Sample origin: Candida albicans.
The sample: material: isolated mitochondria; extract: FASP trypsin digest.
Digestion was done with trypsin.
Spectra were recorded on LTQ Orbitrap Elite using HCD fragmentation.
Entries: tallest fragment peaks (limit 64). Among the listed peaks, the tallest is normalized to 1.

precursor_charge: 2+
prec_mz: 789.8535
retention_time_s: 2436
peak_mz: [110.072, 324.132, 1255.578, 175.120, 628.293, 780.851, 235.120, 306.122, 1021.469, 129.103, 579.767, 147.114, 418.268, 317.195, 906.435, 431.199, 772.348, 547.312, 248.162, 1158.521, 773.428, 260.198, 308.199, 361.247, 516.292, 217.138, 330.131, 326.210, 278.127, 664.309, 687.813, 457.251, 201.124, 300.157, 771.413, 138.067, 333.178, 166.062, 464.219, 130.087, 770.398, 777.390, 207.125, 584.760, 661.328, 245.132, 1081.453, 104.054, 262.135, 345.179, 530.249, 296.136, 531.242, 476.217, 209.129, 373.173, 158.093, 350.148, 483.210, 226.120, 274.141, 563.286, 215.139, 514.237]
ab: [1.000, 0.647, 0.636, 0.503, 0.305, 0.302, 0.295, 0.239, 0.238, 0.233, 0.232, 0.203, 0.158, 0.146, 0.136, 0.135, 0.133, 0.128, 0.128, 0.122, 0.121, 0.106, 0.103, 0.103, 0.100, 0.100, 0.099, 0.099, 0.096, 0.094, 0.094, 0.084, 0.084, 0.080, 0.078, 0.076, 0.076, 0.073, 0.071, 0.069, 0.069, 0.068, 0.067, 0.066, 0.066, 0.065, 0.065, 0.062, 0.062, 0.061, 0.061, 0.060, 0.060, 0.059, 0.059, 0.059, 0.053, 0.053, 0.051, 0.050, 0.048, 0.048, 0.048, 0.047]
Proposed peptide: EGHPHDELSTWDR
Est. probability: 0.99
Molecular formula: C67H95N21O24 | Explained intensity: 57% | Protein: Uncharacterized protein (CAALFM_C500090CA, A0A1D8PMU4) | Protein positions: 186-198 | Protein's organism: Candida albicans
Peak annotations:
  110.072 immonium H
  158.093 y1-NH3
  175.120 y1
  201.124 int(LS)
  207.125 int(HP-CO)
  235.120 int(HP)
  296.136 a3
  306.122 b3-H2O
  324.132 b3
  350.148 int(PHD)
  579.767 y9++
  628.293 y10++
  664.309 y5
  687.813 y11-H2O++
  777.390 y6
  780.851 precursor-H2O++
  906.435 y7
  1021.469 y8
  1158.521 y9
  1255.578 y10